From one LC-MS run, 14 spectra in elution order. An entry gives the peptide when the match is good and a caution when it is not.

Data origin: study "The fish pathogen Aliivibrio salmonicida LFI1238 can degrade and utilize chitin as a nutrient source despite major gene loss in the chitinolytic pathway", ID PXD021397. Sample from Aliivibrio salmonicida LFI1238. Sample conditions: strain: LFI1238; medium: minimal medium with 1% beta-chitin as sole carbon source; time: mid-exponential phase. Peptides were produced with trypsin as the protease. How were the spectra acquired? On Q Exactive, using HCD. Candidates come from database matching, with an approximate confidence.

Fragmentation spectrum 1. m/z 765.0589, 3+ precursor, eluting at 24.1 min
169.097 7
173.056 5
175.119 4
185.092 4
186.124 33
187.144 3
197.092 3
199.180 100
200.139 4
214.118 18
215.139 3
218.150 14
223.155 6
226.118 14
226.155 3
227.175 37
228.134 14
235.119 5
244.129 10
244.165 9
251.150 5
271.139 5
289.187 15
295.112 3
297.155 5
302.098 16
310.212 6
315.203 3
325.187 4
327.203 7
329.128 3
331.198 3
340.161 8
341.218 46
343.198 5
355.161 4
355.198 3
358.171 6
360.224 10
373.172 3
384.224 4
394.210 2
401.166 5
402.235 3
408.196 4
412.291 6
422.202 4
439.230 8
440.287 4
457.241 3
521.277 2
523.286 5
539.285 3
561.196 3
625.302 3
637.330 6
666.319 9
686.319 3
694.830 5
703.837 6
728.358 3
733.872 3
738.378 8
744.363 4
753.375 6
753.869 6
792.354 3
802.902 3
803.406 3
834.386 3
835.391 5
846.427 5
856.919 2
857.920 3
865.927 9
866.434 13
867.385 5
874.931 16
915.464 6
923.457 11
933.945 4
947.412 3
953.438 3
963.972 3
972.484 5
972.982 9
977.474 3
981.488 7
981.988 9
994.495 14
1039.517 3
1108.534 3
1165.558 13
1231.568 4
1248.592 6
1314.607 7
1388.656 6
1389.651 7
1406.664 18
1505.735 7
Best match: unknown

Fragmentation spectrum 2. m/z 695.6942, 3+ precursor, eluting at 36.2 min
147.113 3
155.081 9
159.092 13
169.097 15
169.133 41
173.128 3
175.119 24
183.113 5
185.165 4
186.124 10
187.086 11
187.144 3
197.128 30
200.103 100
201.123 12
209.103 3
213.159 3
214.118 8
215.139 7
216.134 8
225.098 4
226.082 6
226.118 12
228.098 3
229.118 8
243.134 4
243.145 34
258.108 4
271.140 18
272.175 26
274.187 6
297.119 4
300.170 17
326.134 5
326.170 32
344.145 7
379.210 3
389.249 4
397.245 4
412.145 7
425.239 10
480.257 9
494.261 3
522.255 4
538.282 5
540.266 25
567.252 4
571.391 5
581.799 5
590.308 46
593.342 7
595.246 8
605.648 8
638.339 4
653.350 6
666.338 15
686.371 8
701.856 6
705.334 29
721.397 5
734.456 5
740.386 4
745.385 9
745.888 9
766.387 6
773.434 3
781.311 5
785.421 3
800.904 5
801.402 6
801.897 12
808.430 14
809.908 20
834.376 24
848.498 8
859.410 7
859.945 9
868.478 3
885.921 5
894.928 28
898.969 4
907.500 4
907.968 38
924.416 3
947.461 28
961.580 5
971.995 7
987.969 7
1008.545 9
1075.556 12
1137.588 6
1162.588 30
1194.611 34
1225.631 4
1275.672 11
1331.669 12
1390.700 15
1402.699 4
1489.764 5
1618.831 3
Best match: unknown
Some peaks fit a peptide that may have been co-isolated: LWADAEAHGETVSQITGFR [z=3] - 175.12 -> y1, 300.17 -> b2, 379.21 -> y3, 480.26 -> y4, 593.34 -> y5, 721.40 -> y6, 808.43 -> y7, 907.50 -> y8, 1008.55 -> y9, 1137.59 -> y10, 1194.61 -> y11, 1331.67 -> y12, 1402.70 -> y13

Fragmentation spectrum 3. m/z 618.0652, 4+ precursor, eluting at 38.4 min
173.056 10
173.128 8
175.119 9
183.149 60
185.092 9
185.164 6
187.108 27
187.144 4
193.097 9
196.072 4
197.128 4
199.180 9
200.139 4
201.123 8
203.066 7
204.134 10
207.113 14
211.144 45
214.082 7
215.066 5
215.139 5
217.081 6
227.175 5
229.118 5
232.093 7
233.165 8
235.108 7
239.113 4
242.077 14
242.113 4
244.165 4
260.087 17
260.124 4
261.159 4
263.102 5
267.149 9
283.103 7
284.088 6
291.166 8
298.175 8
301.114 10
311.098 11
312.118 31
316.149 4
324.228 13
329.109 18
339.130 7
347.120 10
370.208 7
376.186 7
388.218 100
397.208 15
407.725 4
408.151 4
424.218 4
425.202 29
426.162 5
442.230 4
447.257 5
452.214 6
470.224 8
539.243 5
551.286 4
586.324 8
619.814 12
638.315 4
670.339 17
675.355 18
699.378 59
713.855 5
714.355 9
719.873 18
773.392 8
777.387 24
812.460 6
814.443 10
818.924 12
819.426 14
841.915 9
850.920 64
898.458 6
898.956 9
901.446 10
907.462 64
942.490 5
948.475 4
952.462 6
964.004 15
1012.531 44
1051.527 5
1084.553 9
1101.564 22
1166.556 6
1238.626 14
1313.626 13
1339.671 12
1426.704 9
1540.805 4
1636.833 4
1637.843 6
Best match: VSNGSPIIFDVTHSLQNRDPSGK as its M+1 isotope 0.90
Modifications: none
Assigned peaks: 204.13 -> y2 +GK, 291.17 -> y3 +S, 388.22 -> y4 +P, 773.39 -> y7 +NRD, 901.45 -> y8 +Q, 1101.56 -> y10 +SL, 551.29 -> y10 2+, 1238.63 -> y11 +H, 619.81 -> y11 2+, 1339.67 -> y12 +T, 670.34 -> y12 2+, 719.87 -> y13 2+ +V, 777.39 -> y14 2+ +D, 850.92 -> y15 2+ +F, 907.46 -> y16 2+ +I, 964.00 -> y17 2+ +I, 1012.53 -> y18 2+ +P, 675.36 -> y18 3+, 1084.55 -> y20 2+ +GS, 187.11 -> b2 +VS, 370.21 -> y4-H2O, 841.92 -> y15-H2O 2+, 898.96 -> y16-NH3 2+, 638.32 -> b7-NH3, 898.46 -> b9-NH3, 173.13 -> VT-CO internal, 183.15 -> PI-CO internal, 185.09 -> SP internal, 199.18 -> II-CO internal, 201.12 -> VT internal, 211.14 -> PI internal, 227.18 -> II internal, 233.17 -> IF-CO internal, 235.11 -> FD-CO internal, 239.11 -> TH internal, 242.11 -> GSP internal, 261.16 -> IF internal, 263.10 -> FD internal, 298.18 -> SPI internal, 316.15 -> DVT internal, 324.23 -> PII internal, 376.19 -> IFD internal, 586.32 -> PIIFD internal

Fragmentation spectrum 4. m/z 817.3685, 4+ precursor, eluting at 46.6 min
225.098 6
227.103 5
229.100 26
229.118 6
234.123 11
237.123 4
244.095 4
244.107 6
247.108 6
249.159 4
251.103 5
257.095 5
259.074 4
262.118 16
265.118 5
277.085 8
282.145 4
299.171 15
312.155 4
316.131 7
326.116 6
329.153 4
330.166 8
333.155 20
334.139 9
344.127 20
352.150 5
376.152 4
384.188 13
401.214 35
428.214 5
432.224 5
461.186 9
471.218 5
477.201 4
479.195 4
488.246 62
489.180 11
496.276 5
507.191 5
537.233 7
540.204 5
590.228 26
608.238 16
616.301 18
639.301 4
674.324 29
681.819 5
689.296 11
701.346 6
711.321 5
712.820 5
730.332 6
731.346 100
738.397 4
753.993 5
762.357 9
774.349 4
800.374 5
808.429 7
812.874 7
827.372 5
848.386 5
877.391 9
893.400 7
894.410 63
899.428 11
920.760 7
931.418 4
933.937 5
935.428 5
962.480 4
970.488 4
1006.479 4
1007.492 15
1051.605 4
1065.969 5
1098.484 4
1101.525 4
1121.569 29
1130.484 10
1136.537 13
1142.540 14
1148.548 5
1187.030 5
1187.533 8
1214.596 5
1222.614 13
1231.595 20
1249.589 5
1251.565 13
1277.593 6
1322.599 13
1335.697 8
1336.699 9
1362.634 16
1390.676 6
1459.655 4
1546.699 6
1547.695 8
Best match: no confident match

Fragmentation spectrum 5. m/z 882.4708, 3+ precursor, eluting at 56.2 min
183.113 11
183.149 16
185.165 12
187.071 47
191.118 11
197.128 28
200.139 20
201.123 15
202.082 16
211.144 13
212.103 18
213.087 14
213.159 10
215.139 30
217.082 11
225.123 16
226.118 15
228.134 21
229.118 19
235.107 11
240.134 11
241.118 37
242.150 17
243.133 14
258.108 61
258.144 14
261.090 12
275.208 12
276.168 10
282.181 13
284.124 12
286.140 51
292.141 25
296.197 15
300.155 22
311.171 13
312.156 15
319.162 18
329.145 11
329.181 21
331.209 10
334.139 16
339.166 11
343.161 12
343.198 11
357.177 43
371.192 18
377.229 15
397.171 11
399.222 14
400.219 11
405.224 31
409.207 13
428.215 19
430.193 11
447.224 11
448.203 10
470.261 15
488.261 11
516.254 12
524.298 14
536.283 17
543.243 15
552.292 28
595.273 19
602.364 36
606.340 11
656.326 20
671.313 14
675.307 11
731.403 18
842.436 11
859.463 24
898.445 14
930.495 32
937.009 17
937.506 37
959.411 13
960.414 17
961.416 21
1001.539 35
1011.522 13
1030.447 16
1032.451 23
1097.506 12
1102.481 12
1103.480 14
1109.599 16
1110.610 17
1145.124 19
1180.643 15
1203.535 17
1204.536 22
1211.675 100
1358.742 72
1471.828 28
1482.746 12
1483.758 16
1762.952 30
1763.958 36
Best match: no peptide assigned

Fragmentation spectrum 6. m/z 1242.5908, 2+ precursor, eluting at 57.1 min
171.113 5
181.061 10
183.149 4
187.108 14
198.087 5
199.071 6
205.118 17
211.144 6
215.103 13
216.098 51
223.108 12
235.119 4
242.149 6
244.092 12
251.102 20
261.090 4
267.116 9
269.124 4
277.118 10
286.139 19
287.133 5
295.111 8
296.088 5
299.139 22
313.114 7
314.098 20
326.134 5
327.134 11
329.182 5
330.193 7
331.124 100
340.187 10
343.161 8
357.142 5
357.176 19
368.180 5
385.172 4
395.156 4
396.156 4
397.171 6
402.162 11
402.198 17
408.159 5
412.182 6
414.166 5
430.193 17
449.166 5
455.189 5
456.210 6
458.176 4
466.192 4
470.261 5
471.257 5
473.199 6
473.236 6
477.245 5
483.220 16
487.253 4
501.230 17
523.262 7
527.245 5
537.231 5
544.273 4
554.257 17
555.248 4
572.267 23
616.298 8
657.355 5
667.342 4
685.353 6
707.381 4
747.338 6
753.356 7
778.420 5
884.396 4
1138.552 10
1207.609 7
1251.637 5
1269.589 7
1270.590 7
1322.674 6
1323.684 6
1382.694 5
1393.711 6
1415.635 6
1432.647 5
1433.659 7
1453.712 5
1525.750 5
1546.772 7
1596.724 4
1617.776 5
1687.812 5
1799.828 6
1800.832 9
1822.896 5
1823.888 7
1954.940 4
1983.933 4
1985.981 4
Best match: SQDVAAINTAVHPLEFEMYYSV 0.99
Modifications: none
Assigned peaks: 205.12 -> y2 +SV, 368.18 -> y3 +Y, 1799.83 -> y15, 216.10 -> b2 +SQ, 331.12 -> b3 +D, 430.19 -> b4 +V, 501.23 -> b5 +A, 572.27 -> b6 +A, 685.35 -> b7 +I, 1207.61 -> b12, 1546.77 -> b15 +PLE, 1822.90 -> b17 +FE, 187.11 -> y2-H2O, 198.09 -> b2-H2O, 199.07 -> b2-NH3, 313.11 -> b3-H2O, 314.10 -> b3-NH3, 412.18 -> b4-H2O, 483.22 -> b5-H2O, 554.26 -> b6-H2O, 667.34 -> b7-H2O, 402.20 -> a4, 473.24 -> a5, 544.27 -> a6, 657.36 -> a7, 171.11 -> VA internal, 183.15 -> PL-CO internal, 211.14 -> PL internal, 215.10 -> DV internal, 223.11 -> YS-CO internal, 235.12 -> HP internal, 242.15 -> VAA internal, 244.09 -> QD internal, 251.10 -> YS internal, 261.09 -> EM internal, 267.12 -> MY-CO internal, 269.12 -> NTA-H2O internal, 277.12 -> EF internal, 286.14 -> DVA internal, 287.13 -> NTA internal, 295.11 -> MY internal, 299.14 -> YY-CO internal, 327.13 -> YY internal, 329.18 -> INT internal, 340.19 -> PLE internal, 343.16 -> QDV internal, 357.18 -> DVAA internal, 396.16 -> YYS-H2O internal, 408.16 -> FEM internal, 414.17 -> YYS internal, 458.18 -> MYY internal, 477.25 -> HPLE internal, 487.25 -> PLEF internal, 616.30 -> PLEFE internal, 747.34 -> PLEFEM internal, 1800.83 -> y15 isotope, 1823.89 -> b17 isotope

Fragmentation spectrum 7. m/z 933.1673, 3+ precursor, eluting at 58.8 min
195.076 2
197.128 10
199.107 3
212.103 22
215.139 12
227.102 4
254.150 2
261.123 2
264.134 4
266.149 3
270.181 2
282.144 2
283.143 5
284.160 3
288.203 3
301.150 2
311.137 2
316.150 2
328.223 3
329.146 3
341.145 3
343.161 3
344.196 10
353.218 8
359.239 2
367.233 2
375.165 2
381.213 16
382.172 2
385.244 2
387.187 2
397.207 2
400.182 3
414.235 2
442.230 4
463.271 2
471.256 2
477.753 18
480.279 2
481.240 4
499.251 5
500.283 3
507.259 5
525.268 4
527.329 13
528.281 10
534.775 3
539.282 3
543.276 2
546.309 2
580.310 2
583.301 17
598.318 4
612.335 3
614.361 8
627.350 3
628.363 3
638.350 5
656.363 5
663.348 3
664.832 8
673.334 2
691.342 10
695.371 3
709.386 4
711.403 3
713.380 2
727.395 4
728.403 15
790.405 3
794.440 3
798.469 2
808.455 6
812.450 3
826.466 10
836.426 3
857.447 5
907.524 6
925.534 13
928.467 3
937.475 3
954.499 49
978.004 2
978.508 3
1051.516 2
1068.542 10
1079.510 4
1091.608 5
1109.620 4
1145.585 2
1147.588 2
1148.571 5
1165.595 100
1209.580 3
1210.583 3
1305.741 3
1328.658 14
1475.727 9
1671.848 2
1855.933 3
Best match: none found

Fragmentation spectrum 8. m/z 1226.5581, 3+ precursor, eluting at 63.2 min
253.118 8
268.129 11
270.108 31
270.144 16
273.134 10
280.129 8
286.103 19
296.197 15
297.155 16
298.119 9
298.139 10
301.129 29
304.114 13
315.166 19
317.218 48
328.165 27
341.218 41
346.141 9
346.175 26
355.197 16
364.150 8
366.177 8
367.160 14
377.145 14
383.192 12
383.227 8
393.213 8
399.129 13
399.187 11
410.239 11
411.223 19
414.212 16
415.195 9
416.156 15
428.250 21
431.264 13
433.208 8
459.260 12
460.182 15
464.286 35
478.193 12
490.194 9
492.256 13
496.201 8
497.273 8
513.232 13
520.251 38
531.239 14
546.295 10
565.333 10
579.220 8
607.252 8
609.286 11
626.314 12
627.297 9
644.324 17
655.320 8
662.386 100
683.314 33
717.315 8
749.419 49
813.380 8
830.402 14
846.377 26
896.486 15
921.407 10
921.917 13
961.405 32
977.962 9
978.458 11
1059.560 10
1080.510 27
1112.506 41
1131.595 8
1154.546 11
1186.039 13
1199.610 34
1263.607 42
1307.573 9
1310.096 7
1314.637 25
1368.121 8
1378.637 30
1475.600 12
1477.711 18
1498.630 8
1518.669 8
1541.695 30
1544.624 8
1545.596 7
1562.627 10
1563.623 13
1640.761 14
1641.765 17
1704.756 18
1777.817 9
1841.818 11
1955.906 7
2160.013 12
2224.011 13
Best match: unassigned

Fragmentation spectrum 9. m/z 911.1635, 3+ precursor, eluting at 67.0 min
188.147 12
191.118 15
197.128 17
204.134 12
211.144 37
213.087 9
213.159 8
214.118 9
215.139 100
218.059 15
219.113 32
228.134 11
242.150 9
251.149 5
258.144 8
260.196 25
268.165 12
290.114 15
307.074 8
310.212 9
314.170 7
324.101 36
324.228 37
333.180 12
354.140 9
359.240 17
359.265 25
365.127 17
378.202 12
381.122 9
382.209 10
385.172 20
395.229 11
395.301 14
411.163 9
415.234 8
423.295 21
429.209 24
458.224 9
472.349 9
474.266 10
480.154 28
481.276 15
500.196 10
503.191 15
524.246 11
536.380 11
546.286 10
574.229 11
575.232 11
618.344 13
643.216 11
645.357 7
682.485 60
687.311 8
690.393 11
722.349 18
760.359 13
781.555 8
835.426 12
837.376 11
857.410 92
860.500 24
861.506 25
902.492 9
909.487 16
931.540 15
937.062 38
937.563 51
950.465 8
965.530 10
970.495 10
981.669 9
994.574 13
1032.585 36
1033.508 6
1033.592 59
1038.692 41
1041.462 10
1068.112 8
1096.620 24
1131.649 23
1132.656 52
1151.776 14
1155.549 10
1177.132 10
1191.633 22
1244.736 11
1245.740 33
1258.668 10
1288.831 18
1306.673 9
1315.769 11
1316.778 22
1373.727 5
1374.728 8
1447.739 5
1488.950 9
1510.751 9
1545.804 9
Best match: unidentified
Some peaks fit a peptide that may have been co-isolated: TLYC(cam)GFDPTADSLHIGSLVPLLVLK [z=3] - 215.14 -> b2, 260.20 -> y2, 359.27 -> y3, 378.20 -> b3, 472.35 -> y4, 682.49 -> y6, 781.56 -> y7, 981.67 -> y9, 1038.69 -> y10, 1151.78 -> y11, 1288.83 -> y12, 1488.95 -> y14

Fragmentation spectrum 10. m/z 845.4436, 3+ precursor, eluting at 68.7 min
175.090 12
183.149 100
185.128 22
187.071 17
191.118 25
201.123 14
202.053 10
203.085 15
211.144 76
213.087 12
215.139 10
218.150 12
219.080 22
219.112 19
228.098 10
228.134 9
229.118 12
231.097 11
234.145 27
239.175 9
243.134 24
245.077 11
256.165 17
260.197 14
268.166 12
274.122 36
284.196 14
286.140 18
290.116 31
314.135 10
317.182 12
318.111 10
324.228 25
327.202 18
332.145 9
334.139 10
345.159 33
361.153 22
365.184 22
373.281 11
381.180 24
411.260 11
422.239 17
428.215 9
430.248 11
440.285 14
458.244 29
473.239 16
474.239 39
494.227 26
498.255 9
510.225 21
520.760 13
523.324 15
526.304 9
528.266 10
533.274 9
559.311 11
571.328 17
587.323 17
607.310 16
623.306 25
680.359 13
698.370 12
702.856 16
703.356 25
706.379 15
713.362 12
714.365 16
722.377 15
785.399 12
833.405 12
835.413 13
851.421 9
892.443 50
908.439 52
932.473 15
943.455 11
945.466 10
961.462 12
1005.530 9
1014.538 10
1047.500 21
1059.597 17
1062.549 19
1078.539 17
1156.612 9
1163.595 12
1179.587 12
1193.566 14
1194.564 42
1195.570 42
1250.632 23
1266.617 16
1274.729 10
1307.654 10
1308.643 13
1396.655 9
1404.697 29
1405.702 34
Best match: AM(ox)AALLSGETPLLSTGLGEVLEMSK 0.99
Modifications: oxidation on M2
Assigned peaks: 234.15 -> y2 +SK, 365.18 -> y3 +M, 494.23 -> y4 +E, 607.31 -> y5 +L, 706.38 -> y6 +V, 835.41 -> y7 +E, 892.44 -> y8 +G, 1005.53 -> y9 +L, 1062.55 -> y10 +G, 1163.60 -> y11 +T, 1250.63 -> y12 +S, 219.08 -> b2 +AM(ox), 290.12 -> b3 +A, 361.15 -> b4 +A, 474.24 -> b5 +L, 587.32 -> b6 +L, 961.46 -> b10, 523.32 -> b6-CH4SO, 713.36 -> b8-H2O, 943.46 -> b10-H2O, 228.13 -> GLG internal, 256.17 -> AAL internal, 286.14 -> GEV internal, 324.23 -> PLL internal, 411.26 -> PLLS internal, 473.24 -> VLEM internal

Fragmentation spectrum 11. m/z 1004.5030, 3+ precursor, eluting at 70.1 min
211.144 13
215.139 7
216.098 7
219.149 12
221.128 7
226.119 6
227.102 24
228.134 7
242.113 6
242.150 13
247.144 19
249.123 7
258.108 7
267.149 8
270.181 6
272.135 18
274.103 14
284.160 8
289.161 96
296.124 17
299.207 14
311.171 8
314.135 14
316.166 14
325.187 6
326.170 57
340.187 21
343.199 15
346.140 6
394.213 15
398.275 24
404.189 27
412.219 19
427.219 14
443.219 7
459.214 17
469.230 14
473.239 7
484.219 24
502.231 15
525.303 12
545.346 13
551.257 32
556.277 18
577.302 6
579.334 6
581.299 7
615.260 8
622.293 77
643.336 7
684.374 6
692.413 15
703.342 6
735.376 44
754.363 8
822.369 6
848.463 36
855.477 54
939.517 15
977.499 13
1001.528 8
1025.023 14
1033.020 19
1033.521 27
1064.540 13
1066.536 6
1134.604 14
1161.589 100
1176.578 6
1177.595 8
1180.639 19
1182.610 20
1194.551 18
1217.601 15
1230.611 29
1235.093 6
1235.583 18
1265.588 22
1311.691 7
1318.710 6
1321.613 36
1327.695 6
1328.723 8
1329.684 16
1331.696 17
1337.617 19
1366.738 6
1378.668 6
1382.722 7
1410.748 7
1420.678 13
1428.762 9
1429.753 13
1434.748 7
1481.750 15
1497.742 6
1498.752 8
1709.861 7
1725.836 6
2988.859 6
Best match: GIATSLTGDMPEIEVDAINEALQALHM(ox)R 0.70 or GIATSLTGDM(ox)PEIEVDAINEALQALHMR 0.20
Assigned peaks under the best match: 459.21 -> y3 +HM(ox)R, 643.34 -> y5 +AL, 1311.69 -> y11, 1382.72 -> y12 +A, 1497.74 -> y13 +D, 1725.84 -> y15 +EV, 1033.02 -> y18 2+ +PEI, 1235.09 -> y22 2+, 242.15 -> b3 +GIA, 343.20 -> b4 +T, 579.33 -> y5-CH4SO, 754.36 -> y6-NH3, 1066.54 -> y9-H2O, 1134.60 -> y10-CH4SO, 325.19 -> b4-H2O, 412.22 -> b5-H2O, 525.30 -> b6-H2O, 1033.52 -> y18 2+ isotope, 1498.75 -> y13 isotope

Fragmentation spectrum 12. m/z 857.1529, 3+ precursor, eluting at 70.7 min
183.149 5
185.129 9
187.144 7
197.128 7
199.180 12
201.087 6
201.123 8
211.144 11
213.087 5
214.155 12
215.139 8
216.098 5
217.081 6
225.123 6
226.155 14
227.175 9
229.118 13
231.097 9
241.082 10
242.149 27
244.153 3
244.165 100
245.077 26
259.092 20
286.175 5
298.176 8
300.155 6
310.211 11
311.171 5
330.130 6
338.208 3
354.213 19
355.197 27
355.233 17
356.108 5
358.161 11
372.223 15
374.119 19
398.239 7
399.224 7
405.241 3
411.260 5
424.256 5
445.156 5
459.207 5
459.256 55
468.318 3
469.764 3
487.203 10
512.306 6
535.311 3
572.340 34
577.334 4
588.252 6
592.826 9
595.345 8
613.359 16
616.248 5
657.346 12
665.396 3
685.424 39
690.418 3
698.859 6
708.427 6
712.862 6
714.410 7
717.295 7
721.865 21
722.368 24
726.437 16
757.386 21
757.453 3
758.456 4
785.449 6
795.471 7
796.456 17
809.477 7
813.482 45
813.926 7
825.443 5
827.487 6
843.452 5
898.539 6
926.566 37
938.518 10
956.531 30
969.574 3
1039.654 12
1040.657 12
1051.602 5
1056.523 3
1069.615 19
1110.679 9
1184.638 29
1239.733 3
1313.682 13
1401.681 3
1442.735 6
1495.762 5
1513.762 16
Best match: no confident match

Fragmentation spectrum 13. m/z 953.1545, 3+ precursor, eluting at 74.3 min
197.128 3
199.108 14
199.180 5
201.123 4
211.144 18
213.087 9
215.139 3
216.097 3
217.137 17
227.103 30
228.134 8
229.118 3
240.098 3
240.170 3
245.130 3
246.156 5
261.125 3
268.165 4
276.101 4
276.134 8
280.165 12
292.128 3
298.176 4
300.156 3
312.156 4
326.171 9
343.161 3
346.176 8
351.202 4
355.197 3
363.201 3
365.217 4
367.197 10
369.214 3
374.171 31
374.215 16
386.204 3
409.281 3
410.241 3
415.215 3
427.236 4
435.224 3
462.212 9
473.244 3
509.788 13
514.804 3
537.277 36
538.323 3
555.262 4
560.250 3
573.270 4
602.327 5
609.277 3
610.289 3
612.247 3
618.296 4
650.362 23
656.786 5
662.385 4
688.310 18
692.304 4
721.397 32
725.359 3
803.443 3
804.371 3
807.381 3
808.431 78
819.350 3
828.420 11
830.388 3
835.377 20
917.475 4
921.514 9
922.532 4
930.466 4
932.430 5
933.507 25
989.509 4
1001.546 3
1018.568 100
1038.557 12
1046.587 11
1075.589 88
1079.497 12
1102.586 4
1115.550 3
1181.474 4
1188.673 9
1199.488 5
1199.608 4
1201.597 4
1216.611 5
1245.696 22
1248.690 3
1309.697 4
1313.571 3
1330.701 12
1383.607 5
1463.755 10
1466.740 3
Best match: unassigned

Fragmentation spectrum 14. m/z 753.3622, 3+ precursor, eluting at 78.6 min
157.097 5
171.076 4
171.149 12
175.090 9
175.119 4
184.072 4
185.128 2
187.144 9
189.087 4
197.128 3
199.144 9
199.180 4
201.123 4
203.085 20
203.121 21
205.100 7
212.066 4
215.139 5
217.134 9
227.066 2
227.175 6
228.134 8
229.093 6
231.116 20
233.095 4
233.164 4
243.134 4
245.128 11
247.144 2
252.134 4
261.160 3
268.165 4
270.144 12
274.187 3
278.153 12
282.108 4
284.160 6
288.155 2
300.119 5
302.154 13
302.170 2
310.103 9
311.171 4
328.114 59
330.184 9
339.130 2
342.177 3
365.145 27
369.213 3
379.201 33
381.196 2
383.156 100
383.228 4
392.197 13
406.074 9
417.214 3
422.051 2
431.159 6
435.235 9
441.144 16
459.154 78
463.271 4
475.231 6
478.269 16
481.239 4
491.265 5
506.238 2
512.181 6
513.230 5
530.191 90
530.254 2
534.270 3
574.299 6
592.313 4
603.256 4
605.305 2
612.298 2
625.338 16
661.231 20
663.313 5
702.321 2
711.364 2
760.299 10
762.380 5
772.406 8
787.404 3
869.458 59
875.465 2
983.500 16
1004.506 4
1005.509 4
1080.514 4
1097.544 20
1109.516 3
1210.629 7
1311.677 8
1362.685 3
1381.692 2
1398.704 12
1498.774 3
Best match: no confident match